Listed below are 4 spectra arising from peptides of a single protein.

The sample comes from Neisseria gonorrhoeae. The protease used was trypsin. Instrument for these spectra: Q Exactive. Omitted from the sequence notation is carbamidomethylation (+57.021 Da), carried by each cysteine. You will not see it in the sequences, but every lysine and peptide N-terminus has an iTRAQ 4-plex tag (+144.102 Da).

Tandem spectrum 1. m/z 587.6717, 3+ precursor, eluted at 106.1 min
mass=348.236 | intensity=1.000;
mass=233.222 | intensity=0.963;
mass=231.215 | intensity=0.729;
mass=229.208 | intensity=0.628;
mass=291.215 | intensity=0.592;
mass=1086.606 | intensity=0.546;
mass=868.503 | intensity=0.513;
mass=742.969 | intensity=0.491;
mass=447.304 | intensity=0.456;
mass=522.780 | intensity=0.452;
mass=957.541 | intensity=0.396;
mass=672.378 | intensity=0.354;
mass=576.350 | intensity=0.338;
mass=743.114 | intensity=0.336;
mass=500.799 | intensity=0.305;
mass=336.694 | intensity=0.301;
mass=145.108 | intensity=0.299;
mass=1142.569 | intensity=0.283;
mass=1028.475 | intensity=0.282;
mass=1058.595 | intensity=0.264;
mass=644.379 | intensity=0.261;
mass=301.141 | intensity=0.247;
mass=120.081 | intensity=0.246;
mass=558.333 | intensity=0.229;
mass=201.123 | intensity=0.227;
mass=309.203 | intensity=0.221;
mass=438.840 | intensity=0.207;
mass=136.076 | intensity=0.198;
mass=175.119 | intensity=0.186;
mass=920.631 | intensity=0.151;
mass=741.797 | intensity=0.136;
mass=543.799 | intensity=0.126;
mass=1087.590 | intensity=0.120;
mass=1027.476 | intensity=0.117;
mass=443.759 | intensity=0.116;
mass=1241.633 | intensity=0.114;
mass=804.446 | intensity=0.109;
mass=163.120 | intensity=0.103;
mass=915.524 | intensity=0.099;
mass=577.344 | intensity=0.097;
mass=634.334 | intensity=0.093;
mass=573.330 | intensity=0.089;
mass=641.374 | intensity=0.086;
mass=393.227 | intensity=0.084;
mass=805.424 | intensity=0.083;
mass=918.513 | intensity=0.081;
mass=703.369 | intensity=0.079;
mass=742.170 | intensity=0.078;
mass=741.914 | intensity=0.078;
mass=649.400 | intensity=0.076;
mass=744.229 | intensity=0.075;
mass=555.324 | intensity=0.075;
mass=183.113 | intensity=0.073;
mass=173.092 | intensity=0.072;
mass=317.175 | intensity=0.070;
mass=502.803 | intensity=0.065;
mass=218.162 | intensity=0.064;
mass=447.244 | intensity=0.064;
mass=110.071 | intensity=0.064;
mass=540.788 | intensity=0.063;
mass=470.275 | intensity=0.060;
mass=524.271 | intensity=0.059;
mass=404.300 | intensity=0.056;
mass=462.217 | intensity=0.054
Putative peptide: RIEEITAEVEVGK (99%)
Peaks accounted for:
- whole tag, 145.108
- y1, 291.215
- b4 2+, 336.694
- y2, 348.236
- b6 2+, 443.759
- y3, 447.304
- b7-H2O 2+, 470.275
- b8 2+, 543.799
- y4-H2O, 558.333
- y4, 576.350
- b4, 672.378
- y6, 804.446
- b6-H2O, 868.503
- b7, 957.541
- a8, 1058.595
- b8, 1086.606

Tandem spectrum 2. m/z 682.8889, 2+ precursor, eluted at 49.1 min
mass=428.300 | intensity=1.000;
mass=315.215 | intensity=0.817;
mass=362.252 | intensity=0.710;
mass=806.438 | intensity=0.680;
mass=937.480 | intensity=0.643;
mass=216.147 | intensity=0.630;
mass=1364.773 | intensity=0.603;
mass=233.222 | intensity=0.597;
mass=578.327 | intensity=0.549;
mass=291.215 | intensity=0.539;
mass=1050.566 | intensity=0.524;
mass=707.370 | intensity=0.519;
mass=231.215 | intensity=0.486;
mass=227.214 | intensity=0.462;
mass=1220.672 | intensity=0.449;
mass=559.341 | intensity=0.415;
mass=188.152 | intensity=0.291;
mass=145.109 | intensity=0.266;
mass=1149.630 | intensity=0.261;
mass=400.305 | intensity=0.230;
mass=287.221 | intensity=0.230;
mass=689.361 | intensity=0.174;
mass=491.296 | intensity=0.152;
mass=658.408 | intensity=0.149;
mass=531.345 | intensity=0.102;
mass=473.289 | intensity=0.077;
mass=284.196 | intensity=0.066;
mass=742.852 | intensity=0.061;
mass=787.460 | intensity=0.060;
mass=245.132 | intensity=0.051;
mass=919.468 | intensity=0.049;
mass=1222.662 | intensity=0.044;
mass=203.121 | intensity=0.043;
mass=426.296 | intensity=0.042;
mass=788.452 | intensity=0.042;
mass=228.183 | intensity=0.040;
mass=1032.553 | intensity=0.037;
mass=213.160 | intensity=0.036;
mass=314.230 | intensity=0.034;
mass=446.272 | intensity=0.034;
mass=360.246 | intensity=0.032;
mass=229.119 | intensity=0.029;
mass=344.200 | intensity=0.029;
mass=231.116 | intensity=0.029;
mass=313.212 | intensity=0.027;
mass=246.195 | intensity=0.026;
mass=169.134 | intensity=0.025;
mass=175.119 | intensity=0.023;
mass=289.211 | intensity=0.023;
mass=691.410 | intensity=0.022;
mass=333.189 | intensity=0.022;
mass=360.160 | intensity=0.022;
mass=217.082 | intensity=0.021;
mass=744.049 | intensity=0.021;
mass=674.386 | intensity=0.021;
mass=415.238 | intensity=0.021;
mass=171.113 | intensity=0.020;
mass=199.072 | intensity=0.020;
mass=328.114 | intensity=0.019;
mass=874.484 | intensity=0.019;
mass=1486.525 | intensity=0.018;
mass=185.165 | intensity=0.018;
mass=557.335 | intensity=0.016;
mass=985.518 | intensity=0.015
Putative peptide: AVLMVESEAK (99%)
Peaks accounted for:
- whole tag, 145.109
- internal VL-CO, 185.165
- a1, 188.152
- internal ES-H2O, 199.072
- internal MV-CO, 203.121
- internal VL, 213.160
- b1, 216.147
- internal ES, 217.082
- internal VE, 229.119
- internal MV, 231.116
- internal LM, 245.132
- a2, 287.221
- y1, 291.215
- b2, 315.215
- internal VLM, 344.200
- internal MVE, 360.160
- y2, 362.252
- a3, 400.305
- b3, 428.300
- y3-H2O, 473.289
- y3, 491.296
- a4, 531.345
- b4, 559.341
- y4, 578.327
- b5, 658.408
- y5-H2O, 689.361
- y5, 707.370
- y6, 806.438
- b7, 874.484
- y7-H2O, 919.468
- y7, 937.480
- b8-H2O, 985.518
- y8-H2O, 1032.553
- y8, 1050.566
- y9, 1149.630
- precursor, 1364.773

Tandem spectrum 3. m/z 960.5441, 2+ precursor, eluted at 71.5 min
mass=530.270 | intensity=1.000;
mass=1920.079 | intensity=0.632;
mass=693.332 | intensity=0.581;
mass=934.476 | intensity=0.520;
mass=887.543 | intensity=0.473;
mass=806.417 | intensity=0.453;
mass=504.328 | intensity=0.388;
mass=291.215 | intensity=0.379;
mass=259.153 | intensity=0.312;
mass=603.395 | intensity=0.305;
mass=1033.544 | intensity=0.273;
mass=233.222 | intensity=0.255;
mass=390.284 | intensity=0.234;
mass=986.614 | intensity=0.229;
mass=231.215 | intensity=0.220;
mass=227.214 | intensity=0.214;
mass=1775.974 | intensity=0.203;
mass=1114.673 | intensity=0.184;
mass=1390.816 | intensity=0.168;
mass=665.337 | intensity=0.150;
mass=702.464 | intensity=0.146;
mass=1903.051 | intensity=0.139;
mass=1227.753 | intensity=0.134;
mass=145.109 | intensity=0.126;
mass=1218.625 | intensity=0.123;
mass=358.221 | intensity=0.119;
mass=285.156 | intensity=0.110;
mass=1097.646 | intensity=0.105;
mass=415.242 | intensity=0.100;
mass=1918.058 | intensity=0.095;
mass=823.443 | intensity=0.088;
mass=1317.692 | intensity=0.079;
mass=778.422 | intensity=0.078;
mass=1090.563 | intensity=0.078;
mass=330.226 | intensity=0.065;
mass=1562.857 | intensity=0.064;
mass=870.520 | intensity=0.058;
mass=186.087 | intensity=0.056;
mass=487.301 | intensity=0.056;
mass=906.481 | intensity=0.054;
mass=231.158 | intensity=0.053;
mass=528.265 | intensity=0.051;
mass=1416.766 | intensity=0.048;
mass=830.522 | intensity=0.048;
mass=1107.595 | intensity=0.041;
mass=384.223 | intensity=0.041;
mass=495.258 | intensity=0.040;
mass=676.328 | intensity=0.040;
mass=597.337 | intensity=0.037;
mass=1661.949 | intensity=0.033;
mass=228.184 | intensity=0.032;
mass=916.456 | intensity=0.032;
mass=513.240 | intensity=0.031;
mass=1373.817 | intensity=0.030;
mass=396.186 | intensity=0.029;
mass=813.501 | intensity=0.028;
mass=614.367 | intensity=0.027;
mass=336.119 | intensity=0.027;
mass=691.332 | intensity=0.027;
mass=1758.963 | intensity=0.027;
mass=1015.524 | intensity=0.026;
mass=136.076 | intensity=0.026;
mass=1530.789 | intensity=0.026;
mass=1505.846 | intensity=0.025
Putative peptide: NVGDYLQVGQVVNVK (99%)
Peaks accounted for:
- imm. Y, 136.076
- whole tag, 145.109
- internal GQ, 186.087
- a1, 231.158
- b1, 259.153
- internal QVG, 285.156
- y1, 291.215
- a2, 330.226
- internal GDY, 336.119
- b2, 358.221
- internal VGQV, 384.223
- y2, 390.284
- b3, 415.242
- y3-NH3, 487.301
- y3, 504.328
- b4-NH3, 513.240
- b4, 530.270
- y4, 603.395
- a5, 665.337
- b5, 693.332
- y5, 702.464
- a6, 778.422
- b6, 806.417
- y6-NH3, 813.501
- y6, 830.522
- y7-NH3, 870.520
- y7, 887.543
- a7, 906.481
- b7, 934.476
- y8, 986.614
- b8, 1033.544
- b9, 1090.563
- y9-NH3, 1097.646
- y9, 1114.673
- b10, 1218.625
- y10, 1227.753
- b11, 1317.692
- y11, 1390.816
- b12, 1416.766
- y12, 1505.846
- y13, 1562.857
- y14, 1661.949
- precursor, 1920.079

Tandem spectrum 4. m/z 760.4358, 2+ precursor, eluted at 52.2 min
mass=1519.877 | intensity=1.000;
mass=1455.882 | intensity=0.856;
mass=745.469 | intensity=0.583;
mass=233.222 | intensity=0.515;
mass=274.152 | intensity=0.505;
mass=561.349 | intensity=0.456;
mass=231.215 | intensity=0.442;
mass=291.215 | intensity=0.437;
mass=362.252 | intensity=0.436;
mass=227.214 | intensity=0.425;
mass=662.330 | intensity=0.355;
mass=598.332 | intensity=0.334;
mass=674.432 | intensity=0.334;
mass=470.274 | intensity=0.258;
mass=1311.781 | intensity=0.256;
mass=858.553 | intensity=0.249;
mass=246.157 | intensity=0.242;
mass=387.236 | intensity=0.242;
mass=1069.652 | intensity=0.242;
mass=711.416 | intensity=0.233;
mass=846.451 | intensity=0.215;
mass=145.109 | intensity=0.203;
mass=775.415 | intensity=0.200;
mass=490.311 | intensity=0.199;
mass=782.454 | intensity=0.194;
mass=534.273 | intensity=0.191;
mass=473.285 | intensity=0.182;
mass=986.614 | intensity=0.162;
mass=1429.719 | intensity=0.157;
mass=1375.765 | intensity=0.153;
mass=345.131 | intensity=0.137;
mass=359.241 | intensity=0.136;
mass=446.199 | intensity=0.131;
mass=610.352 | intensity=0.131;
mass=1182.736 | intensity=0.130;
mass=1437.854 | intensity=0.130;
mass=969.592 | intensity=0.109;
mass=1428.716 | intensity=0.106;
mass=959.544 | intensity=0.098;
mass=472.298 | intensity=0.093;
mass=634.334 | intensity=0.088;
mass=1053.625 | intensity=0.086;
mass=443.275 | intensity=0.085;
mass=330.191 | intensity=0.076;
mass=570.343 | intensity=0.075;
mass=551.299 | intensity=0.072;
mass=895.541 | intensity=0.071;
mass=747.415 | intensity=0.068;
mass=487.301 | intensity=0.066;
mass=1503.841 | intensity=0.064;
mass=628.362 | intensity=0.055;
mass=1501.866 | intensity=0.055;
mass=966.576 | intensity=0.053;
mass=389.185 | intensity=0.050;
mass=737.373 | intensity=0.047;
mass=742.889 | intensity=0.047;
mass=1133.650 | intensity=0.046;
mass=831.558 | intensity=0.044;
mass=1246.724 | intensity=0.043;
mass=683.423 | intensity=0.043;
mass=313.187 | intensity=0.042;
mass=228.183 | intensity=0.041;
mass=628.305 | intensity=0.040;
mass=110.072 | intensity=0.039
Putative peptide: EIM(ox)QIALAQAK (90%)
Peaks accounted for:
- whole tag, 145.109
- a1, 246.157
- b1, 274.152
- y1, 291.215
- internal QIA, 313.187
- a2, 359.241
- y2, 362.252
- b2, 387.236
- internal IM(ox)Q, 389.185
- b3-CH4SO, 470.274
- y3-H2O, 472.298
- y3-NH3, 473.285
- y3, 490.311
- b3, 534.273
- y4, 561.349
- b4-CH4SO, 598.332
- a4, 634.334
- b4, 662.330
- y5, 674.432
- b5-CH4SO, 711.416
- y6, 745.469
- a5, 747.415
- b5, 775.415
- b6-CH4SO, 782.454
- b6, 846.451
- y7, 858.553
- b7-CH4SO, 895.541
- b7, 959.544
- b8-CH4SO, 966.576
- y8-NH3, 969.592
- y8, 986.614
- y9-CH4SO, 1069.652
- y9, 1133.650
- y10-CH4SO, 1182.736
- y10, 1246.724
- precursor, 1519.877

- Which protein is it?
  Polyribonucleotide nucleotidyltransferase (pnp, Q5F9Q7).

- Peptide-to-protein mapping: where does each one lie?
  AVLMVESEAK (185-194), EIMQIALAQAK (518-528), RIEEITAEVEVGK (611-623), NVGDYLQVGQVVNVK (663-677).

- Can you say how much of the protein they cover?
  covered=49; length=706 residues; coverage=7%